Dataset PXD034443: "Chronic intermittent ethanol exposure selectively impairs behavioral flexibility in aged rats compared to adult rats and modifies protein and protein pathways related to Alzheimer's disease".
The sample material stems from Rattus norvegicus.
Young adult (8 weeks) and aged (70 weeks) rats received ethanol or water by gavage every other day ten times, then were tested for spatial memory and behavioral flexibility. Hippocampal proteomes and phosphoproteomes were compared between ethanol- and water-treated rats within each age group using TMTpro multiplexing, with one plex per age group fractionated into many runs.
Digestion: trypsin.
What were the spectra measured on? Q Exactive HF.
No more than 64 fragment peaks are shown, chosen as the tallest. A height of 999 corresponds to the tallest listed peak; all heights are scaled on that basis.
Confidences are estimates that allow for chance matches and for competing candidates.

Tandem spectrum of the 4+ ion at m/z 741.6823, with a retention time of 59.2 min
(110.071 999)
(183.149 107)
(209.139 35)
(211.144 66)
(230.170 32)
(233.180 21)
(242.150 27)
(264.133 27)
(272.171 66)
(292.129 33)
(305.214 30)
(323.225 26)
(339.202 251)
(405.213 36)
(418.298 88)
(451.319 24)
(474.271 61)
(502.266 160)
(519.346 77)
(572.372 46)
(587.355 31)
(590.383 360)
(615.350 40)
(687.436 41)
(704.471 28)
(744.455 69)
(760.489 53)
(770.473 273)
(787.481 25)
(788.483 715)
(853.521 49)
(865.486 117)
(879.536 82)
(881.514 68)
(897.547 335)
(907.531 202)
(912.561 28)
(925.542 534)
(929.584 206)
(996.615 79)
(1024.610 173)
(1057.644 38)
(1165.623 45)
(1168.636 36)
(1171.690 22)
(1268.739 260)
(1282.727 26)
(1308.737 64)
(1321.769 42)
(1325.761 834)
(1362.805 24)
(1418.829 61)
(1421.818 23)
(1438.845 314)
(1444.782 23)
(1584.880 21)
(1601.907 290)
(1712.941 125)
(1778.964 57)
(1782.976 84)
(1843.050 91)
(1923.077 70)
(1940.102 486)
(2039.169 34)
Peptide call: [+304.2071]-ITAPTHVPLQYIGPNQPQK[+304.2071]PR [99%]
Modifications: a TMTpro tag on the N-terminus and a TMTpro tag on K19 | Chemical formula: C123[13C]14H221N33[15N]4O35 | Calculated monoisotopic mass: 2962.7002 Da | Precursor error: -0.0 ppm | Explained intensity: 90% | Bond coverage: 18 of 20 | Protein: Serine--tRNA ligase, mitochondrial (Sars2, D3ZM09) | Position in protein: 490-510 | Organism: Rattus norvegicus | Order taken from the database: P17-Q18, P20-R21
Peak identities: {"Imm-H": 110.071, "int PL-CO": 183.149, "int PL": 211.144, "int LQ": 242.150, "int QY-CO": 264.133, "y2+": 272.171, "int QY": 292.129, "whole tag": 305.214, "int PLQ": 339.202, "int LQY": 405.213, "b1+": 418.298, "int PLQY": 502.266, "b2+": 519.346, "b3-H2O+": 572.372, "b3+": 590.383, "int PLQYI": 615.350, "b4+": 687.436, "y3+": 704.471, "a5+": 760.489, "b5-H2O+": 770.473, "b5+": 788.483, "y12++": 865.486, "a6+": 897.547, "b6-H2O+": 907.531, "y5-NH3+": 912.561, "b6+": 925.542, "y5+": 929.584, "a7+": 996.615, "b7+": 1024.610, "y6+": 1057.644, "y7+": 1171.690, "y8+": 1268.739, "y9-NH3+": 1308.737, "y9+": 1325.761, "b10+": 1362.805, "y10-NH3+": 1421.818, "y10+": 1438.845, "y11-NH3+": 1584.880, "y11+": 1601.907, "y12-NH3+": 1712.941, "y13+": 1843.050, "y14-NH3+": 1923.077, "y14+": 1940.102, "y15+": 2039.169}